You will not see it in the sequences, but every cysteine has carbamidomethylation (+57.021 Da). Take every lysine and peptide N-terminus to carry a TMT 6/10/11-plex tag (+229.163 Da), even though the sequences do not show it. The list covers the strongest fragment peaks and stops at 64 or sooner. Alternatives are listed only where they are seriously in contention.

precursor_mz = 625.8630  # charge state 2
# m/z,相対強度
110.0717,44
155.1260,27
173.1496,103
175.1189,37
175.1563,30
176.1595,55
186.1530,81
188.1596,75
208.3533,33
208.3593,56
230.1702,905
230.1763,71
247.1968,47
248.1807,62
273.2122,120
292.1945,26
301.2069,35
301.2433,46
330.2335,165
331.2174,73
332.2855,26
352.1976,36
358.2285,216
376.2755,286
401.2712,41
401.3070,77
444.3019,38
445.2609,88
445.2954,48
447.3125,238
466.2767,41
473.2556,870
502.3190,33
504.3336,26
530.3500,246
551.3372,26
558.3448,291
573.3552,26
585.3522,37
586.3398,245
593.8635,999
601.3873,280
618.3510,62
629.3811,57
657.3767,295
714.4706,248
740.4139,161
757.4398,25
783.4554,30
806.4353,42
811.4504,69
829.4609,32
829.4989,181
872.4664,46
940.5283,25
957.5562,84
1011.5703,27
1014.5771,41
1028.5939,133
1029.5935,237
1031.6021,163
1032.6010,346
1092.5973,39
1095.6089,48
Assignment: QDIAM(ox)AK - 99%
Monoisotopic mass: 1249.7106 Da
Precursor error: +0.7 ppm
Bond coverage: 6 of 6
Protein match: Signal recognition particle receptor subunit beta (SRPRB, Q9Y5M8)
Residues: 182-188
Observed mass: 1249.711 Da
Stretches of unproven order: none
Identified fragments: intact tag (230.1702), a1 (330.2335), b1 (358.2285), y1 (376.2755), a2 (445.2609), y2 (447.3125), b2 (473.2556), y3-CH4SO (530.3500), a3 (558.3448), b3 (586.3398), precursor-CH4SO^2 (593.8635), y4-CH4SO (601.3873), a4 (629.3811), b4 (657.3767), y5-CH4SO (714.4706), b5-CH4SO (740.4139), b6-CH4SO (811.4504), y6-CH4SO (829.4989)

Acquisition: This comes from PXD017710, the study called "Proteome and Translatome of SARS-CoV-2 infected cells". The sample comes from Homo sapiens. The sample: run type: fraction series; material: cells; fraction: 4. Digestion enzyme: trypsin. Recorded with HCD fragmentation (instrument: Q Exactive HF).